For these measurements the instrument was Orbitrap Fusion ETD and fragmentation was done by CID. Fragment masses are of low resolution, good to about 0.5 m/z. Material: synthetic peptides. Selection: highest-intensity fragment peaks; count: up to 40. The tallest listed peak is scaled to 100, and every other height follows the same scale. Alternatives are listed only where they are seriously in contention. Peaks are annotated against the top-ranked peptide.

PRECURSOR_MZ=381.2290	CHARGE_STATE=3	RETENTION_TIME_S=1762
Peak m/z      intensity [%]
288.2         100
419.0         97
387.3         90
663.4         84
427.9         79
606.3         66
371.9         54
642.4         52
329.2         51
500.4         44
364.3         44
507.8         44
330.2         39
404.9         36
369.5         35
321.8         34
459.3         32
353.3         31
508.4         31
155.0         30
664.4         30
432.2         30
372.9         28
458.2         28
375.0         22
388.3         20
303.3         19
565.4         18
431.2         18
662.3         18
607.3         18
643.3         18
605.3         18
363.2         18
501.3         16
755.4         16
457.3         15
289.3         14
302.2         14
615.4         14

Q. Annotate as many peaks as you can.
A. [(288.2, "y2"), (387.3, "y3"), (500.4, "y4"), (615.4, "y5"), (642.4, "b5"), (321.8, "b5(2+)"), (755.4, "b6"), (427.9, "b7(2+)"), (388.3, "y3 iso1"), (501.3, "y4 iso1"), (643.3, "b5 iso1")]

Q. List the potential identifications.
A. RLQEDLVLR (firm)

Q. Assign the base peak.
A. The peak at m/z 288.2 comes from y2, that is, the last 2 residues (LR), charge 1+.

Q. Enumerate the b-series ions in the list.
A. b5, b6 and b7.